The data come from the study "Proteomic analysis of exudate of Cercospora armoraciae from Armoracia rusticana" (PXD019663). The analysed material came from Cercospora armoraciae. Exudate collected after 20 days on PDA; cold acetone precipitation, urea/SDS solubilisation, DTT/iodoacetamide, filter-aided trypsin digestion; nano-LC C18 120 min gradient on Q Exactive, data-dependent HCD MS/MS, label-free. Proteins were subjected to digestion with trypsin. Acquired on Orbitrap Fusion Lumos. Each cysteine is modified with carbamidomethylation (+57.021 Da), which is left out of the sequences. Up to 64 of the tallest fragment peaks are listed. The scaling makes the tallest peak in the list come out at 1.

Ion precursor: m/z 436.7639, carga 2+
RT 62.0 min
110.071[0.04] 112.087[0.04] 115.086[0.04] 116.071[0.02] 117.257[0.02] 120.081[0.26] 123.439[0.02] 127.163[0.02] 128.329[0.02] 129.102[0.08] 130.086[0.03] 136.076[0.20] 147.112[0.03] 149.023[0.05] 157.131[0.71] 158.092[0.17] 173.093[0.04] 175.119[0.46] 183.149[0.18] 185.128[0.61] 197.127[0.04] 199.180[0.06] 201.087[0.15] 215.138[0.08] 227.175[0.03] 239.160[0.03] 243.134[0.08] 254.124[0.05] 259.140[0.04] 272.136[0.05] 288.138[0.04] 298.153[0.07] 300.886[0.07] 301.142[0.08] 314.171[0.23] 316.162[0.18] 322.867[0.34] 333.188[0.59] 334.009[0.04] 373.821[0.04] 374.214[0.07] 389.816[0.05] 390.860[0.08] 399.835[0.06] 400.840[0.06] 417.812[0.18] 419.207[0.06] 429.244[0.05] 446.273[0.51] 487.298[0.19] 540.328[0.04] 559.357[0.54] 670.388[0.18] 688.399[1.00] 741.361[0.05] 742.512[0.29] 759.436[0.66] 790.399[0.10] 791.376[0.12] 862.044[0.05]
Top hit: LAELIGTR
Estimated confidence: 99%
Molecular formula: C38H69N11O12 | Error: +0.6 ppm | Intensity explained: 66% | Bond coverage: 6 of 7 | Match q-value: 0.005 | Neutral mass: 871.513 Da | Residues the ladder does not order: G6-T7
Interpreted peaks: 112.09 [immonium R-NH3], 157.13 [a2], 158.09 [y1-NH3], 173.09 [internal-AE-CO], 175.12 [y1], 185.13 [b2], 199.18 [internal-LI-CO], 201.09 [internal-AE], 215.14 [internal-EL-CO], 227.18 [internal-LI], 243.13 [internal-EL], 259.14 [y2-NH3], 314.17 [b3], 316.16 [y3-NH3], 333.19 [y3], 429.24 [y4-NH3], 446.27 [y4], 559.36 [y5], 670.39 [y6-H2O], 688.40 [y6], 759.44 [y7]